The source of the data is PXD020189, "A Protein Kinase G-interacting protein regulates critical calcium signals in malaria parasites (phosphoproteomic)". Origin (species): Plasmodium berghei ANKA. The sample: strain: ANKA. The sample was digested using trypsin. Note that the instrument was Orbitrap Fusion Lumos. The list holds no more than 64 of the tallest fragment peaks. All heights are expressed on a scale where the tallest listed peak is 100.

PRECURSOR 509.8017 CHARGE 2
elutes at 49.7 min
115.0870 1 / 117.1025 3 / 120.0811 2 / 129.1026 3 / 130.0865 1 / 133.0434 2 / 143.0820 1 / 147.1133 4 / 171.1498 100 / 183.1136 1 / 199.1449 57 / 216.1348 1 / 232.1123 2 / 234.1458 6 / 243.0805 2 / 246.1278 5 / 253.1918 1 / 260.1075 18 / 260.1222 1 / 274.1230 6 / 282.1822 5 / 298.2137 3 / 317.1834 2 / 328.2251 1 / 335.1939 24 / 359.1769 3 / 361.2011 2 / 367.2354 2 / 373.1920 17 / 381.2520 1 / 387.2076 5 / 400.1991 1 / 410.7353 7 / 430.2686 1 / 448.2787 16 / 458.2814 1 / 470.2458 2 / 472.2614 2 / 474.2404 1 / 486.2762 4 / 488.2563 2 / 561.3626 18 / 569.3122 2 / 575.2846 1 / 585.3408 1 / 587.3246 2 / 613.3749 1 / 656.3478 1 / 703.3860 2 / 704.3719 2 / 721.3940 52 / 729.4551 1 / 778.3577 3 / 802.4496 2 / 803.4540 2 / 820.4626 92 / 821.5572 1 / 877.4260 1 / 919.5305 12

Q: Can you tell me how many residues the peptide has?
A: It contains 9 residues.

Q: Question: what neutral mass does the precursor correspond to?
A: Taking the proton mass 1.00728 off the m/z and then multiplying by 2 gives 1017.589 Da.

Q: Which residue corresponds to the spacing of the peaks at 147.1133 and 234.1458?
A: Measured gap 87.0325 versus residue mass 87.0320: a match to serine (S).

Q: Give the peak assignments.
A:
- y1, 147.1133
- y2, 234.1458
- y3, 335.1939
- y4, 448.2787
- y5, 561.3626
- y6, 721.3940
- y6²⁺, 361.2011
- y7, 820.4626
- y7²⁺, 410.7353
- y8, 919.5305
- b2, 199.1449
- b3, 298.2137
- y1-H2O, 129.1026
- y1-NH3, 130.0865
- y2-H2O, 216.1348
- y3-H2O, 317.1834
- y4-H2O, 430.2686
- y6-H2O, 703.3860
- y6-NH3, 704.3719
- y7-H2O, 802.4496
- a2, 171.1498
- int VC[Carbamidomethyl]-CO, 232.1123
- int C[Carbamidomethyl]I-CO, 246.1278
- int VC[Carbamidomethyl], 260.1075
- int C[Carbamidomethyl]I, 274.1230
- int IIT, 328.2251
- int VVC[Carbamidomethyl], 359.1769
- int VC[Carbamidomethyl]I, 373.1920
- int C[Carbamidomethyl]II, 387.2076
- int VVC[Carbamidomethyl]I, 472.2614
- int VC[Carbamidomethyl]II, 486.2762
- int C[Carbamidomethyl]IIT, 488.2563
- imm C(cam), 133.0434
- y7-H2O M+1, 803.4540

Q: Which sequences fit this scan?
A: VVVC[Carbamidomethyl]IITSK
Conf.: very high, 99%
Other candidates: none

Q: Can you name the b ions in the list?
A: b2 and b3.

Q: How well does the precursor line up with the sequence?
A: Error in ppm: -0.4 (calculated m/z 509.8019).